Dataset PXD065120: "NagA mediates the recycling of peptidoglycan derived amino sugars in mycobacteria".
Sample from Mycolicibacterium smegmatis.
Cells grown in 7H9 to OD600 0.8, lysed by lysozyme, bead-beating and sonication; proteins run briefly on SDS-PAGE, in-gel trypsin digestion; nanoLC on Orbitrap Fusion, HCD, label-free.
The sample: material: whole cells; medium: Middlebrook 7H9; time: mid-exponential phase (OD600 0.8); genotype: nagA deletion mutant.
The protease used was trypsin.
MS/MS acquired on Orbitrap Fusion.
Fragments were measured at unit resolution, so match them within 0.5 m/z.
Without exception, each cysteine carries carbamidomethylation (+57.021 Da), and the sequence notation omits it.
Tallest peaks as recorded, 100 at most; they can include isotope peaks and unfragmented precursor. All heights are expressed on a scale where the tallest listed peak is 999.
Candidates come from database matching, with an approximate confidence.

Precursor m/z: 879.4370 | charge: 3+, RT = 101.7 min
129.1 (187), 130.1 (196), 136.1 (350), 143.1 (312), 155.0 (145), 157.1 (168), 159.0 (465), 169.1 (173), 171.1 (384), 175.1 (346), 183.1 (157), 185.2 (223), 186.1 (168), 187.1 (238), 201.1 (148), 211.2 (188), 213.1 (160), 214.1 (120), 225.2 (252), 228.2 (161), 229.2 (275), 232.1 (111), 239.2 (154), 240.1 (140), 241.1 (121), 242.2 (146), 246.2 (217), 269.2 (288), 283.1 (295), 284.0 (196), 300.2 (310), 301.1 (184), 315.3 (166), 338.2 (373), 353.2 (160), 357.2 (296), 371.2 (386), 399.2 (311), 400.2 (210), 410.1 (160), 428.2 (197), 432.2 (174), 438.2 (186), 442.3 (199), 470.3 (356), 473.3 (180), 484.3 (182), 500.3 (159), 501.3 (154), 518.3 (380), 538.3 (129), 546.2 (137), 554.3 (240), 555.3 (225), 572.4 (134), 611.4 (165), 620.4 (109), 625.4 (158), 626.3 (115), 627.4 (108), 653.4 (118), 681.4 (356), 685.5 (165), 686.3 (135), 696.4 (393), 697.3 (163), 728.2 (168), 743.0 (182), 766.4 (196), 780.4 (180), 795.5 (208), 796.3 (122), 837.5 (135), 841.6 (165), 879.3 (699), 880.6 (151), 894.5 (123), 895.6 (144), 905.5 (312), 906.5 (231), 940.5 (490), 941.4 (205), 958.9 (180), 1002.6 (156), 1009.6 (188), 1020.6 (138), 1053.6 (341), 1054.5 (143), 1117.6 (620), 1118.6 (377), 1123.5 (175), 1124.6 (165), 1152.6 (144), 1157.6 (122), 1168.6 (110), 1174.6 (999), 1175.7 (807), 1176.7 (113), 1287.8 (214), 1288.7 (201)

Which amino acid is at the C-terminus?
Arginine, written R.

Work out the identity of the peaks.
136.1,imm(Y)
157.1,y1-H2O
175.1,y1
211.2,y3++
225.2,b2
338.2,b3
500.3,y4-H2O
518.3,y4
625.4,b12++ or a6
653.4,b6
681.4,y5
743.0,y12++
766.4,b7
780.4,y6
837.5,b8
894.5,b9
940.5,y7
941.4,y7 isotope
1053.6,y8
1054.5,y8 isotope
1152.6,b11

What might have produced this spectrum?
SHIPAFLAGEEPGNYICVYPFVR
ID confidence: 0.99
Alternatives: none in contention